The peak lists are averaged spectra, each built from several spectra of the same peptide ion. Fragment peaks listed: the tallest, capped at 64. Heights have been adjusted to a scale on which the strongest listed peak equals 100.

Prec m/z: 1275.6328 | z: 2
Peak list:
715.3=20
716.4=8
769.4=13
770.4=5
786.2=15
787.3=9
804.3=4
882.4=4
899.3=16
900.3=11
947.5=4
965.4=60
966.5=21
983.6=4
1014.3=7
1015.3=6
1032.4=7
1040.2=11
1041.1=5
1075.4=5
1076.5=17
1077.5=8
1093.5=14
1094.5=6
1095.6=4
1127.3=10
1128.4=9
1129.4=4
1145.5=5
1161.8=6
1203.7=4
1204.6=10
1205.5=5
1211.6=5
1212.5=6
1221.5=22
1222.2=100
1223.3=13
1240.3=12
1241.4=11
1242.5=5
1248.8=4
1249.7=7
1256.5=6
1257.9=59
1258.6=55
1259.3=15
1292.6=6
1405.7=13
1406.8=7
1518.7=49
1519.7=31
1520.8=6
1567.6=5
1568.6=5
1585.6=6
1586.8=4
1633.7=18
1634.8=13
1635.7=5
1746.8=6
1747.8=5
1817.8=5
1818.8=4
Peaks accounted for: 769.4 -> y6, 965.4 -> y8, 1093.5 -> y9, 1221.5 -> y10, 1292.6 -> y11, 1405.7 -> y12, 1518.7 -> y13, 1633.7 -> y14, 1746.8 -> y15, 1817.8 -> y16, 1040.2 -> y18²⁺, 804.3 -> b7, 1032.4 -> b9, 1145.5 -> b10, 1258.6 -> b11, 1585.6 -> b14, 947.5 -> y8-H2O, 1075.4 -> y9-H2O, 1076.5 -> y9-NH3, 1204.6 -> y10-NH3, 715.3 -> b6-H2O, 786.2 -> b7-H2O, 899.3 -> b8-H2O, 716.4 -> b6-H2O 13C, 770.4 -> y6 13C, 966.5 -> y8 13C, 1077.5 -> y9-NH3 13C, 1094.5 -> y9 13C, 1205.5 -> y10-NH3 13C, 1406.8 -> y12 13C, 1519.7 -> y13 13C, 1634.8 -> y14 13C, 1747.8 -> y15 13C, 1818.8 -> y16 13C
Top candidate: EVNENFAIDLIAQQPVNEVDHR (0.99)
Mods: none

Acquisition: Sample from Rattus norvegicus. Spectra were acquired by CID fragmentation. Fragment masses are of low resolution, good to about 0.5 m/z.